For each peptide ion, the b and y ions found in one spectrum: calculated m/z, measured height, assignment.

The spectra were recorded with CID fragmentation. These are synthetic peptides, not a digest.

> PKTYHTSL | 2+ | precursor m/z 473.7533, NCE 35
    219.134 26 <y(2)+>
    226.155 60 <b(2)+>
    310.656 1 <y(5)++>
    314.166 5 <b(5)++>
    320.182 18 <y(3)+>
    327.203 9 <b(3)+>
    361.179 2 <y(6)++>
    364.690 34 <b(6)++>
    408.206 97 <b(7)++>
    425.227 22 <y(7)++>
    457.241 29 <y(4)+>
    490.266 12 <b(4)+>
    620.304 14 <y(5)+>
    627.325 59 <b(5)+>
    721.352 100 <y(6)+>
    728.373 31 <b(6)+>
    815.405 6 <b(7)+>
    849.446 15 <y(7)+>

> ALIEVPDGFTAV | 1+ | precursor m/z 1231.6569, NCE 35
    526.324 6 <b(5)+>
    706.341 100 <y(7)+>
    795.425 2 <b(8)+>
    805.409 18 <y(8)+>
    934.452 5 <y(9)+>
    942.493 31 <b(9)+>
    1043.541 17 <b(10)+>
    1047.536 4 <y(10)+>
    1114.578 48 <b(11)+>

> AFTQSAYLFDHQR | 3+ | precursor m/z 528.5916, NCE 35
    219.113 12 <b(2)+>
    220.622 7 <y(3)++>
    303.178 2 <y(2)+>
    320.160 2 <b(3)+>
    351.670 5 <y(5)++>
    408.212 2 <y(6)++>
    489.743 5 <y(7)++>
    555.263 5 <y(4)+>
    568.778 28 <y(9)++>
    632.807 16 <y(10)++>
    683.331 100 <y(11)++>
    702.332 5 <y(5)+>

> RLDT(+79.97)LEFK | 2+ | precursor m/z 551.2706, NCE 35
    270.192 5 <b(2)+>
    294.181 100 <y(2)+>
    385.219 22 <b(3)+>
    404.684 1 <b(6)++>
    423.224 10 <y(3)+>
    473.220 2 <y(7)++>
    478.218 1 <b(7)++>
    536.308 47 <y(4)+>
    566.233 3 <b(4)+>
    679.317 2 <b(5)+>
    717.322 5 <y(5)+>
    808.360 97 <b(6)+>
    832.349 3 <y(6)+>
    945.433 2 <y(7)+>
    955.428 22 <b(7)+>

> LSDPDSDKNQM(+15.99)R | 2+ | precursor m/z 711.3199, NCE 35
    316.150 2 <b(3)+>
    322.154 1 <y(2)+>
    447.709 13 <y(7)++>
    450.213 2 <y(3)+>
    505.222 3 <y(8)++>
    528.230 3 <b(5)+>
    553.748 100 <y(9)++>
    564.256 4 <y(4)+>
    611.262 10 <y(10)++>
    615.262 2 <b(6)+>
    654.778 9 <y(11)++>
    692.351 26 <y(5)+>
    730.289 6 <b(7)+>
    807.378 2 <y(6)+>
    858.384 5 <b(8)+>
    894.410 11 <y(7)+>
    1106.490 1 <y(9)+>
    1221.516 2 <y(10)+>

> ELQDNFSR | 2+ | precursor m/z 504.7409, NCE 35
    175.119 10 <y(1)+>
    243.134 8 <b(2)+>
    262.151 71 <y(2)+>
    371.193 5 <b(3)+>
    383.678 56 <y(6)++>
    409.219 54 <y(3)+>
    440.220 5 <y(7)++>
    523.262 34 <y(4)+>
    600.262 2 <b(5)+>
    638.289 100 <y(5)+>
    747.331 3 <b(6)+>
    766.348 31 <y(6)+>
    834.363 2 <b(7)+>

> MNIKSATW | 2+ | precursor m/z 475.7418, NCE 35
    205.097 62 <y(1)+>
    246.091 73 <b(2)+>
    306.145 29 <y(2)+>
    353.200 2 <y(6)++>
    359.175 35 <b(3)+>
    373.697 2 <b(7)++>
    377.182 2 <y(3)+>
    410.222 2 <y(7)++>
    464.214 11 <y(4)+>
    487.270 5 <b(4)+>
    574.302 6 <b(5)+>
    592.309 80 <y(5)+>
    645.339 18 <b(6)+>
    705.393 100 <y(6)+>
    746.387 96 <b(7)+>
    819.436 50 <y(7)+>

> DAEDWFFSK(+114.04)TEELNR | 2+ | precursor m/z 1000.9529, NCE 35
    289.162 5 <y(2)+>
    316.114 2 <b(3)+>
    402.246 20 <y(3)+>
    431.141 10 <b(4)+>
    502.262 3 <y(7)++>
    531.289 28 <y(4)+>
    545.778 2 <y(8)++>
    617.220 17 <b(5)+>
    619.312 5 <y(9)++>
    660.331 26 <y(5)+>
    692.846 4 <y(10)++>
    761.379 71 <y(6)+>
    764.289 28 <b(6)+>
    785.886 17 <y(11)++>
    843.400 9 <y(12)++>
    907.921 5 <y(13)++>
    911.357 24 <b(7)+>
    943.439 40 <y(14)++>
    1003.517 2 <y(7)+>
    1090.549 96 <y(8)+>
    1237.617 100 <y(9)+>
    1240.527 10 <b(9)+>
    1341.575 5 <b(10)+>
    1384.686 59 <y(10)+>
    1470.617 5 <b(11)+>
    1570.765 5 <y(11)+>
    1599.660 6 <b(12)+>
    1685.792 2 <y(12)+>
    1712.744 5 <b(13)+>
    1826.787 3 <b(14)+>

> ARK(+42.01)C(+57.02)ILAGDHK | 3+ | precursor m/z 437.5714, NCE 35
    147.113 1 <y(1)+>
    199.629 1 <b(3)++>
    228.146 1 <b(2)+>
    264.132 10 <y(5)++>
    279.644 8 <b(4)++>
    284.172 11 <y(2)+>
    320.674 16 <y(6)++>
    336.187 34 <b(5)++>
    377.216 2 <y(7)++>
    392.729 56 <b(6)++>
    398.251 4 <b(3)+>
    399.199 5 <y(3)+>
    428.247 23 <b(7)++>
    456.220 33 <y(4)+>
    456.758 7 <b(8)++>
    514.271 3 <b(9)++>
    527.257 100 <y(5)+>
    542.284 1 <y(9)++>
    558.282 17 <b(4)+>
    582.801 5 <b(10)++>
    640.341 38 <y(6)+>
    671.366 37 <b(5)+>
    753.425 2 <y(7)+>
    784.450 7 <b(6)+>

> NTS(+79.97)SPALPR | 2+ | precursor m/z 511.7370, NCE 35
    175.119 10 <y(1)+>
    216.098 23 <b(2)+>
    228.650 1 <y(4)++>
    272.172 100 <y(2)+>
    277.176 6 <y(5)++>
    383.096 11 <b(3)+>
    385.256 15 <y(3)+>
    404.192 5 <y(7)++>
    454.716 33 <y(8)++>
    456.293 8 <y(4)+>
    470.128 11 <b(4)+>
    553.346 64 <y(5)+>
    567.181 1 <b(5)+>
    638.218 6 <b(6)+>
    640.378 30 <y(6)+>
    751.302 7 <b(7)+>
    807.376 46 <y(7)+>
    848.355 2 <b(8)+>

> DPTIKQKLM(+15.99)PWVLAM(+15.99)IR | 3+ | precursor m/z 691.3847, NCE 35
    501.284 44 <y(8)++>
    506.276 22 <y(4)+>
    536.297 22 <b(9)++>
    555.314 22 <b(5)+>
    574.801 11 <y(9)++>
    619.360 67 <y(5)+>
    718.428 67 <y(6)+>
    759.420 33 <y(12)++>
    823.468 100 <y(13)++>
    880.010 56 <y(14)++>
    904.507 11 <y(7)+>
    1001.560 89 <y(8)+>
    1071.587 11 <b(9)+>

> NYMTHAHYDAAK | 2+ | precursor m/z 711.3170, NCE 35
    278.114 17 <b(2)+>
    289.187 33 <y(3)+>
    404.214 22 <y(4)+>
    409.154 44 <b(3)+>
    456.720 17 <y(8)++>
    507.244 11 <y(9)++>
    509.714 11 <b(8)++>
    510.202 17 <b(4)+>
    567.277 61 <y(5)+>
    572.764 78 <y(10)++>
    602.746 78 <b(10)++>
    638.264 50 <b(11)++>
    647.261 61 <b(5)+>
    654.296 33 <y(11)++>
    704.336 72 <y(6)+>
    718.298 22 <b(6)+>
    775.373 78 <y(7)+>
    855.357 39 <b(7)+>
    912.432 100 <y(8)+>
    1013.480 100 <y(9)+>
    1018.420 28 <b(8)+>
    1133.447 83 <b(9)+>
    1144.520 44 <y(10)+>
    1204.484 22 <b(10)+>
    1275.521 72 <b(11)+>

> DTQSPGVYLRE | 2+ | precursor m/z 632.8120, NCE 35
    217.082 2 <b(2)+>
    304.162 11 <y(2)+>
    345.140 3 <b(3)+>
    417.246 16 <y(3)+>
    432.173 34 <b(4)+>
    460.745 2 <y(8)++>
    524.775 18 <y(9)++>
    529.225 1 <b(5)+>
    559.285 14 <b(10)++>
    575.299 3 <y(10)++>
    580.309 49 <y(4)+>
    586.247 1 <b(6)+>
    679.377 2 <y(5)+>
    685.315 23 <b(7)+>
    736.399 6 <y(6)+>
    833.452 100 <y(7)+>
    848.378 6 <b(8)+>
    920.484 37 <y(8)+>
    961.463 10 <b(9)+>
    1048.542 3 <y(9)+>
    1117.564 2 <b(10)+>